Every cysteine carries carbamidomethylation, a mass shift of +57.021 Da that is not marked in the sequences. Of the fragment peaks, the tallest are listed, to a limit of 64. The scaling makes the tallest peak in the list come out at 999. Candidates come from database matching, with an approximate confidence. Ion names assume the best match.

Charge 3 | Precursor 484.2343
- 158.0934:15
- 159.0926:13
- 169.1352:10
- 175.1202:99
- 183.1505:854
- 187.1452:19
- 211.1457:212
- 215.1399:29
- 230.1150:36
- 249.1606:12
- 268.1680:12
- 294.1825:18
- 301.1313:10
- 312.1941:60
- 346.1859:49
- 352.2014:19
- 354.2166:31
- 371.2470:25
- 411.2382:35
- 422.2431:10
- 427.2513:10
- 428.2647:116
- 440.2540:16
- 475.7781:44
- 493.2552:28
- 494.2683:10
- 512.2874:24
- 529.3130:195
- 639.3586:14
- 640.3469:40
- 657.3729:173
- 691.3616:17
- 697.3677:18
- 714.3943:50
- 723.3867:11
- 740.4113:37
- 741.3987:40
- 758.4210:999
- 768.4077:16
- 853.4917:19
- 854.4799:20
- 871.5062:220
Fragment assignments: 158.0934 = y1-NH3, 175.1202 = y1, 187.1452 = a2, 215.1399 = b2, 346.1859 = y3, 352.2014 = b3, 493.2552 = y4
Interpretation: TIHYVDGGDFGNR
Assignment confidence: probable
Other candidates: -
Chemical formula: C63H91N19O21
Theoretical neutral mass: 1449.6637 Da
Precursor error: +12.0 ppm
Matched intensity: 7%
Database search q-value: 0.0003
Neutral mass: 1449.681 Da
Order not fixed by the main ion series: T1-I2, Y4-D9, G11-N12

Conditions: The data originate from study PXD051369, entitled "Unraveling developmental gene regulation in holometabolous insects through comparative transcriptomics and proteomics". The sample was prepared from Bombyx mori. Sample conditions: material: whole animal; time: egg, freshly laid (white); stage: egg. enzyme=trypsin. Run on Orbitrap Exploris 480, fragmented with HCD.